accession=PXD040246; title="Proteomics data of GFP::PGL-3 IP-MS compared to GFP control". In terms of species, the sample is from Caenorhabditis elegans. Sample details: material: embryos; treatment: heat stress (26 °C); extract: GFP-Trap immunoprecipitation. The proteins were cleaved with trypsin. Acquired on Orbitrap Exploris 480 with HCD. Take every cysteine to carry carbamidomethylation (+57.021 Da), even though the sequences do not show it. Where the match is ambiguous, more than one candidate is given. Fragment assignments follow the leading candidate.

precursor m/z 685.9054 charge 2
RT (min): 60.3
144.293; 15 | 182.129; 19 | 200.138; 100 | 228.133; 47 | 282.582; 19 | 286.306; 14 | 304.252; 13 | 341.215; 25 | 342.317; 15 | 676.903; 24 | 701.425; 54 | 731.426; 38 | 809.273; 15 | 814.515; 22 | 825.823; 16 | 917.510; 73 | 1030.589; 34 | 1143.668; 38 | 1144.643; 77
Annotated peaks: 200.14 -> a_2; 228.13 -> b_2; 341.22 -> b_3; 676.90 -> p-H2O 2+; 731.43 -> y_7; 917.51 -> y_8; 1030.59 -> y_9; 1143.67 -> y_10
Potential peptides:
1. QVLLWTIEGLAK, 90%
Modified residues: none
Formula: C65H107N15O17
Calculated mass: 1369.7969 Da
Intensity explained: 58%
Backbone bonds with an ion: 4 of 11
Order not shown by the fragments: Q1-V2, T6-K12